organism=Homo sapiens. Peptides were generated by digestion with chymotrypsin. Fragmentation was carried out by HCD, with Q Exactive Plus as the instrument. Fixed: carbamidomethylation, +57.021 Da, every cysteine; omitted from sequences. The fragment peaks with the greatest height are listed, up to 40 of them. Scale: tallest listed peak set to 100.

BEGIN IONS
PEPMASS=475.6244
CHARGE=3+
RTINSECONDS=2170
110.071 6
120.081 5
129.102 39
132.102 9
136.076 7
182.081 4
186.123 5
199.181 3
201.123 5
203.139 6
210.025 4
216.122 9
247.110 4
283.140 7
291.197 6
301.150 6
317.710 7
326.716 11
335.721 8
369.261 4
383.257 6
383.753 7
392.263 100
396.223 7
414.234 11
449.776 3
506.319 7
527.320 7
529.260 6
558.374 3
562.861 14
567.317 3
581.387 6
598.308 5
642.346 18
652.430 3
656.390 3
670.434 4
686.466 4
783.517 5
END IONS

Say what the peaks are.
{"y7++": 392.263, "b6": 642.346, "y10++": 562.861, "b4": 414.234, "y1": 132.102, "y7-NH3++": 383.753, "b3-H2O": 283.140, "b4-H2O": 396.223, "b5": 527.320, "y9++": 506.319, "internal PKRAK": 581.387, "b3": 301.150, "y2": 203.139, "y7": 783.517, "internal GK": 186.123, "y6": 686.466, "y8++": 449.776, "y5": 558.374}

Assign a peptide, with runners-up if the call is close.
DGKLIDPKRAKAL
Chance of being right: 0.99
Could also be: none close

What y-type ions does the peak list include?
y1, y2, y5, y6, y7, y8, y9 and y10.